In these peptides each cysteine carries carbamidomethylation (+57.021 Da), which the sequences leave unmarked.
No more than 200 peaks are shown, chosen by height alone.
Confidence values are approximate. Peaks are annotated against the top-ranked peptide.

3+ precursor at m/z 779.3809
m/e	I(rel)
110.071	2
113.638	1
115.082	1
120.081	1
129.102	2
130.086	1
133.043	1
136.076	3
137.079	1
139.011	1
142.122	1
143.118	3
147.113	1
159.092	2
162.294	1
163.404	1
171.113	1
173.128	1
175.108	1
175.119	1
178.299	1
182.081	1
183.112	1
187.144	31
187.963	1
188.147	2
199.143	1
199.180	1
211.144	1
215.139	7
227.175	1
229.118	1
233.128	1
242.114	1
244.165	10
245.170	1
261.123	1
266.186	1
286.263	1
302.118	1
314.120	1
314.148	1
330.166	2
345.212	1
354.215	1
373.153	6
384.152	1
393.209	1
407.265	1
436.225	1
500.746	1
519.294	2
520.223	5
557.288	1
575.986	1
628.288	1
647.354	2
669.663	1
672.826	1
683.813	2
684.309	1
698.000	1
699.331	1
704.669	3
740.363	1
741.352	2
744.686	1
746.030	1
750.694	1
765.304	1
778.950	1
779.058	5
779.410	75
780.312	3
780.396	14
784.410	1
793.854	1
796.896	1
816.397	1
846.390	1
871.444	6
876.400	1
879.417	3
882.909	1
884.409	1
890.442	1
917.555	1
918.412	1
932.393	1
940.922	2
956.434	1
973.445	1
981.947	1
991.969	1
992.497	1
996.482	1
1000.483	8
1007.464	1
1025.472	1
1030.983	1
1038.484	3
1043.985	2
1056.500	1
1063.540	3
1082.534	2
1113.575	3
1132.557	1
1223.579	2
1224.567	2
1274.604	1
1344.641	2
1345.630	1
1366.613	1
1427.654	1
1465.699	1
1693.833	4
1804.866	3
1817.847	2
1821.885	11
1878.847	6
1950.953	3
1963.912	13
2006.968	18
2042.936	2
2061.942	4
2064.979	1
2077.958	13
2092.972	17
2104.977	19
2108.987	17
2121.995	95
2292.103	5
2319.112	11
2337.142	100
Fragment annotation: none
Rank 1: unidentified
Observed mass: 2335.121 Da

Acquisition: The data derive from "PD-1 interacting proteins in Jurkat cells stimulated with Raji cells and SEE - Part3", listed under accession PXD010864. Material from Homo sapiens was analysed. Recorded for this sample: strain: Jurkat T cells with Raji B cells; material: cell lysate; extract: Strep-Tactin affinity purification of PD-1 complexes. The peptides come from proteins digested with trypsin. MS used: Orbitrap Fusion Lumos. Note that fragments of known charge are reported as if singly charged.